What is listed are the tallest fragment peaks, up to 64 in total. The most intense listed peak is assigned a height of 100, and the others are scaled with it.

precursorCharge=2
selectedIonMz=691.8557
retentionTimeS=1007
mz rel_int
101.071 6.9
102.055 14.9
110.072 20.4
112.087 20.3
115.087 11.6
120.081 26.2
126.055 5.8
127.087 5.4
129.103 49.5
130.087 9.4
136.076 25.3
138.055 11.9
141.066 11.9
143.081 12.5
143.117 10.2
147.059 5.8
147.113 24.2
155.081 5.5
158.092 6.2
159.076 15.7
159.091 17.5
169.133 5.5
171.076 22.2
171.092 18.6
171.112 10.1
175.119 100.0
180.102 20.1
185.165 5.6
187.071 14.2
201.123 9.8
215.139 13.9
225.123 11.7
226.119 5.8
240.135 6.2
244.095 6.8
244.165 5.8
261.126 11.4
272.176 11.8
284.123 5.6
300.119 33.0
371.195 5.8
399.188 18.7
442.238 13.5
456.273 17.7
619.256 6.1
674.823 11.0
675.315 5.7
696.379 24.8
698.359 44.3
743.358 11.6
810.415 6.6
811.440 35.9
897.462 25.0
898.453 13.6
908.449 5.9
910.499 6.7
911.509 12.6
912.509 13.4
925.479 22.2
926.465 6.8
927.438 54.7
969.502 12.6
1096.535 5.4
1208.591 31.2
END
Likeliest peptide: WLRPSGPMPADR
Conf.: 0.90
Also possible: nothing close
Modified residues: none; Formula: C61H95N19O16S; Calculated monoisotopic mass: 1381.6925 Da; Precursor mass error: +3.1 ppm; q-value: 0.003; From protein: Neural cell adhesion molecule L1 (L1CAM, P32004); Protein's organism: Homo sapiens; Observed mass: 1381.697 Da; Order taken from the database: W1-R3, P4-S5, G6-M8, P9-D11
Labelled peaks: {"175.119": "y1", "927.438": "y9", "1208.591": "b11", "925.479": "b8", "112.087": "imm R-NH3", "456.273": "b3", "159.091": "imm W", "272.176": "a2", "743.358": "y7", "158.092": "y1-NH3", "908.449": "b8-NH3", "284.123": "internal-PAD"}

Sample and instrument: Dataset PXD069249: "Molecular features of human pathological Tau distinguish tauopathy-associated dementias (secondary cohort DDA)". The analysed material came from Homo sapiens. Experimental condition: material: brain tissue, Brodmann area 39; extract: sarkosyl-insoluble fraction; clinical group: progressive supranuclear palsy. Protease used: trypsin. Precursors were fragmented using HCD; instrument: Q Exactive HF.